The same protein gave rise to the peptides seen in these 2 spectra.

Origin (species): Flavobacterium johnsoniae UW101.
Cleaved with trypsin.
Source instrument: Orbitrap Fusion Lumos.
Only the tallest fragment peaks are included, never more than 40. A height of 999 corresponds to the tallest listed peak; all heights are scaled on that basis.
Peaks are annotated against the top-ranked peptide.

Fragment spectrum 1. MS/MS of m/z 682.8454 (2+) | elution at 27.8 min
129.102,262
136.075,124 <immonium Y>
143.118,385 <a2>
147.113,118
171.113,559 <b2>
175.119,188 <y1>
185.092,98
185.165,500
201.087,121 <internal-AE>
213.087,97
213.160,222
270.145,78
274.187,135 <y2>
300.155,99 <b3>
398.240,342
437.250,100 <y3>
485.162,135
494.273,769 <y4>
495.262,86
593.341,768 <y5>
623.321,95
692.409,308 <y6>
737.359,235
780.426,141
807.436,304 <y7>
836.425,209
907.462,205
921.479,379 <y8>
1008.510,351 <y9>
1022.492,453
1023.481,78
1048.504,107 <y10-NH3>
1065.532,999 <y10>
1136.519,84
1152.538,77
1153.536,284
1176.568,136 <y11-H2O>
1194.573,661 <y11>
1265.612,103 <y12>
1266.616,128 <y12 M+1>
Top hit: VAEGSNDVVGYVR
Conf.: 99%

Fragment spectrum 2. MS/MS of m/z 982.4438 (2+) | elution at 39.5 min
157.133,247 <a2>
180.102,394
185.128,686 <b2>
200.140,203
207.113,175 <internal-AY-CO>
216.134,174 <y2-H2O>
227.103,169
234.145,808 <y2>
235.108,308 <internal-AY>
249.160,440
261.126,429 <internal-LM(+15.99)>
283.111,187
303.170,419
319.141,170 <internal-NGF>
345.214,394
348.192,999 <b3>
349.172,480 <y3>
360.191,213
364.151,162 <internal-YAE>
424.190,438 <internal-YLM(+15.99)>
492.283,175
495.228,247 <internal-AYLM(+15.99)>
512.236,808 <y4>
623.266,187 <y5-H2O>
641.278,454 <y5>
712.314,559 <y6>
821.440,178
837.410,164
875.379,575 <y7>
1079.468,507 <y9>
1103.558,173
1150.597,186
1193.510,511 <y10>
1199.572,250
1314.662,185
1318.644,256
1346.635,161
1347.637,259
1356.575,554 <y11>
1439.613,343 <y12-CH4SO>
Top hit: IAYLM(+15.99)YNGFYAEYDSK
Conf.: 99%
Probably co-isolated: TGTDYNYTEVTIDFPTK/2 at m/z 982.96, with y3 345.214, y4 492.283, y7 821.440, y10 1150.597

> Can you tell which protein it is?
Peptidase S41, subfamily S41A unassigned peptidases (Fjoh_0093, A5FNT1).

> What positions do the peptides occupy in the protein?
VAEGSNDVVGYVR (130-142), IAYLMYNGFYAEYDSK (228-243).

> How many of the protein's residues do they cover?
The peptides cover 29 of the 490 residues, i.e. 6%.